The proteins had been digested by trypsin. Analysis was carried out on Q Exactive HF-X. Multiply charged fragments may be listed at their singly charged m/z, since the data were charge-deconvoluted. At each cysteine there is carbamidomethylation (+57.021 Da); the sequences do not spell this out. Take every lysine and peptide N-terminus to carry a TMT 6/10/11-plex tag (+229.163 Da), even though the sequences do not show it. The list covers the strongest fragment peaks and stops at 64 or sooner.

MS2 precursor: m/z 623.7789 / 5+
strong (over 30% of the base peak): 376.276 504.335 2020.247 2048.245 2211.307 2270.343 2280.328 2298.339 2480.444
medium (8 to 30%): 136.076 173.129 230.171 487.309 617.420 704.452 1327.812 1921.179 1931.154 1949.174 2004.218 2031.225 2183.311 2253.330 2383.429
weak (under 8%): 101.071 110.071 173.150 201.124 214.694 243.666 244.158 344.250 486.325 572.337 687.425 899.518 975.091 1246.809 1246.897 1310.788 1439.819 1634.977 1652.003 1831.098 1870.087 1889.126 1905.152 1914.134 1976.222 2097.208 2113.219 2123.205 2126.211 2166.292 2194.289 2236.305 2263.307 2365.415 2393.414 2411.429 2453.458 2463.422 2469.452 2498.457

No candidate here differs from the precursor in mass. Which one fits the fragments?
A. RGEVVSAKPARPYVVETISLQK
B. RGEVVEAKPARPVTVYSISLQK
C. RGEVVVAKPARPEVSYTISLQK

B = RGEVVEAKPARPVTVYSISLQK. The counts of b and y ions that match are 9 for A, 15 for B and 8 for C.

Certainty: 0.99
What each peak is:
y1: 376.276
y2: 504.335
y3: 617.420
y4: 704.452
b3: 572.337
b6: 899.518
b8: 1327.812
b11: 1652.003
b14: 1949.174
b14^2: 975.091
b15: 2048.245
b16: 2211.307
b17: 2298.339
b18: 2411.429
b19: 2498.457
y2-18: 486.325
y2-17: 487.309
y2-17^2: 244.158
y4-17: 687.425
b8-17: 1310.788
b11-17: 1634.977
b13-17: 1831.098
b14-18: 1931.154
b15-17: 2031.225
b16-17: 2194.289
b17-18: 2280.328
b18-18: 2393.414
b19-18: 2480.444
a14: 1921.179
a15: 2020.247
a16: 2183.311
a17: 2270.343
a18: 2383.429
internal-VT-28: 173.129
internal-VT: 201.124
immonium Q: 101.071
immonium Y: 136.076
cleaved tag: 230.171